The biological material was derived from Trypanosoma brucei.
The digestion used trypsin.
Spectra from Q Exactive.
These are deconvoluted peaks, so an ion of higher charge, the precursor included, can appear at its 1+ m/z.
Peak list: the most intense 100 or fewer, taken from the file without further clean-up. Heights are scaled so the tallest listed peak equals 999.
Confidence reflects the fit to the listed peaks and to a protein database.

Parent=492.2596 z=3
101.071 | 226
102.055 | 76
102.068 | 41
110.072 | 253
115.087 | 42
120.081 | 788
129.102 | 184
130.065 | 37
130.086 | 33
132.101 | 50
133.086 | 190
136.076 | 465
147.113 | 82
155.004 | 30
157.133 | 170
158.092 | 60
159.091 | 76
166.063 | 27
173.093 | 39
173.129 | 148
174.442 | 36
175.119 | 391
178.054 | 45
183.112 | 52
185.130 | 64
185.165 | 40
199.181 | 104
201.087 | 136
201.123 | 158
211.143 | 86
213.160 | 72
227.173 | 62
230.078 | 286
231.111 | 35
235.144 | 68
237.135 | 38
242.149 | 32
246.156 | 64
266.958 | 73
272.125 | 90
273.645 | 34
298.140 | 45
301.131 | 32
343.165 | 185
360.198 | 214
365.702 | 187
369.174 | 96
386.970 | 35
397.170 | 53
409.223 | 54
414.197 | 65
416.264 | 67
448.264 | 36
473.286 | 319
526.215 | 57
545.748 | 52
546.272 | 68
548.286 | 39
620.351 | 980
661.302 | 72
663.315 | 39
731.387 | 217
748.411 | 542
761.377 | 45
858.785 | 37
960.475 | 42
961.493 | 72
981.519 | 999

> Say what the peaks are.
  620.351 y5
  120.081 imm F
  748.411 y6
  175.119 y1
  473.286 y4
  230.078 b2
  101.071 imm Q
  731.387 y6-NH3
  360.198 y3
  343.165 b3
  157.133 internal LA-CO
  201.087 internal AE
  272.125 internal AEA
  102.055 imm E
  414.197 b4
  185.130 internal LA
  246.156 y2
  158.092 y1-NH3
  526.215 b5-NH3
  397.170 b4-NH3
  173.093 internal AE-CO
  242.149 internal IQ

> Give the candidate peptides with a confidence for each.
DNLAEAIQFLNAR (prob. 0.99)

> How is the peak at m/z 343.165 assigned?
You are looking at b3 at m/z 343.165, which corresponds to the first 3 residues (DNL), charge 1+.

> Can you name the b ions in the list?
b2, b3 and b4.